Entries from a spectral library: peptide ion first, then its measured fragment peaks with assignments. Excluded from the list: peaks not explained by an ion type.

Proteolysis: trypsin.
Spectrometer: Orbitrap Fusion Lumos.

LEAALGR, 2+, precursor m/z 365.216
  102.055 : 87 (imm. E)
  112.087 : 27 (imm. R-NH3)
  115.086 : 35 (int. AA-CO)
  143.081 : 24 (int. AA)
  157.133 : 27 (int. AL-CO)
  158.092 : 83 (y1-NH3)
  173.092 : 21 (int. EA-CO)
  175.119 : 179 (y1)
  183.076 : 13 (int. EA-H2O)
  185.129 : 13 (int. AL)
  201.086 : 28 (int. EA)
  215.114 : 120 (y2-NH3)
  215.139 : 479 (a2)
  232.140 : 89 (y2)
  243.133 : 206 (b2)
  256.165 : 21 (int. AAL)
  272.123 : 51 (int. EAA)
  314.171 : 24 (b3)
  328.197 : 121 (y3-NH3)
  345.224 : 103 (y3)
  399.234 : 28 (y4-NH3)
  416.262 : 179 (y4)
  470.272 : 33 (y5-NH3)
  487.298 : 1000 (y5)
  598.327 : 109 (y6-H2O)
  616.339 : 452 (y6)
Posterior probability: 0.99